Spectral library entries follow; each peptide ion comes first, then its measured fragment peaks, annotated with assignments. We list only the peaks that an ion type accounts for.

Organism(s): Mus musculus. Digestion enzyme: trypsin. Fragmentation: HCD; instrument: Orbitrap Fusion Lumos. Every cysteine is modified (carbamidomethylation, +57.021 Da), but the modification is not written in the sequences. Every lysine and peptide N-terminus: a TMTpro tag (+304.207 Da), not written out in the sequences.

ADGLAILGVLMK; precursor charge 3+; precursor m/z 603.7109
(104.052,3) "imm(M)"
(284.197,4) "int(ILG)"
(305.215,8) "whole tag"
(348.257,13) "a1"
(376.251,2) "b1"
(451.320,54) "y1"
(548.300,7) "b3"
(582.361,50) "y2"
(661.385,24) "b4"
(695.446,27) "y3"
(704.425,2) "a5"
(732.421,100) "b5"
(794.513,3) "y4"
(817.514,3) "a6"
(845.506,37) "b6"
(851.536,12) "y5"
(958.589,3) "b7"
(964.617,3) "y6"
(1015.607,12) "b8"
Confidence: near certain, 99%